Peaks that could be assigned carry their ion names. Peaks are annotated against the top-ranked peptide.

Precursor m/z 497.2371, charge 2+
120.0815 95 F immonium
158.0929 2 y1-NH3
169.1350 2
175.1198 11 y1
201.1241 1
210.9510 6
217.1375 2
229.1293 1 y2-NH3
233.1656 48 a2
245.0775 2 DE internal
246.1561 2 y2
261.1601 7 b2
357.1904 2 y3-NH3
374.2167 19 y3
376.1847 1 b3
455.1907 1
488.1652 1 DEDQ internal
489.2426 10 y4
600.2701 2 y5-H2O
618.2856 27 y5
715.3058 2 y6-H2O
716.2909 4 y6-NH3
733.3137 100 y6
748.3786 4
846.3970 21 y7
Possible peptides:
1. FLDEDQAR (confidence 99%)
PTMs: none; Explained intensity: 96%; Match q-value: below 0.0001; Organism: Brucella abortus

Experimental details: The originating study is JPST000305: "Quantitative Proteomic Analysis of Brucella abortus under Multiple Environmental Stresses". The sample was obtained from Brucella abortus. Recorded for this sample: strain: 104-M; material: cells. Digestion: trypsin. The experiment used Q Exactive as its mass spectrometer.